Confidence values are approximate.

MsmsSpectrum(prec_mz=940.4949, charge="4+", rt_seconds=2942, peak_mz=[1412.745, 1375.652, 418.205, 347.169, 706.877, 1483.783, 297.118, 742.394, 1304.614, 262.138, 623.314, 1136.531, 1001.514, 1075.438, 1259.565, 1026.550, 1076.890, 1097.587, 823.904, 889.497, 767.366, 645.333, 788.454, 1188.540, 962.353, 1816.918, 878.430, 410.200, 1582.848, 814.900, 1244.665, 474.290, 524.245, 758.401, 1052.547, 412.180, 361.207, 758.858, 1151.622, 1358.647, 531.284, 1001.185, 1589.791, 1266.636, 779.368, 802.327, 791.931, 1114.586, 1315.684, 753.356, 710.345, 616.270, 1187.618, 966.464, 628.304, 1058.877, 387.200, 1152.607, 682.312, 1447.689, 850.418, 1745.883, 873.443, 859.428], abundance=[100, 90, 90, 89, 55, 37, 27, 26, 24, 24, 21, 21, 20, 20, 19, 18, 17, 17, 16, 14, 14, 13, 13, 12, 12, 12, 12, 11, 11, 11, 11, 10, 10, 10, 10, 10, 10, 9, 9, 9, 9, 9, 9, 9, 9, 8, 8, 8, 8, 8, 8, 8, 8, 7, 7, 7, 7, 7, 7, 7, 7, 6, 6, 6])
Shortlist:
* (+57.02)-AAFALGGLGSGFASNREELSALVAPAFAHTSQVLVDK: 40%
Peak identities: 1412.75 is y13; 418.21 is b4; 347.17 is b3; 706.88 is y13^2; 1483.78 is y14; 742.39 is y14^2; 262.14 is y2; 1001.51 is y29^3 isotope; 1026.55 is y9; 1076.89 is y32^3; 1097.59 is y10; 823.90 is b17-17^2; 889.50 is y8; 645.33 is b7; 788.45 is y7; 1582.85 is y15; 1244.67 is y11; 474.29 is y4; 361.21 is y3; 531.28 is b5; 1001.19 is y29^3; 791.93 is y15^2; 1114.59 is y33^3; 1315.68 is y12; 387.20 is int(APAF)

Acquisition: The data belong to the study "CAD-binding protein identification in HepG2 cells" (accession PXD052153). Sample species: Homo sapiens. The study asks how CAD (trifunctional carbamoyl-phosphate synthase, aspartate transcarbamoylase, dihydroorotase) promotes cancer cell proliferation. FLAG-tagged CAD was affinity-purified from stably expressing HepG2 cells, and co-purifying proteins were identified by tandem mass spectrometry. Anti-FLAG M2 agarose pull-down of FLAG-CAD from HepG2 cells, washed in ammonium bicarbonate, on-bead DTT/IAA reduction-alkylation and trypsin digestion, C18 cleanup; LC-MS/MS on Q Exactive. Experimental condition: strain: HepG2; material: cell lysate; genotype: stable expression of FLAG-tagged CAD; treatment: pull-down with bait FLAG-CAD; extract: anti-FLAG M2 affinity purification, on-bead tryptic digest. The digesting enzyme was trypsin. Mass spectrometer Q Exactive, fragmentation HCD.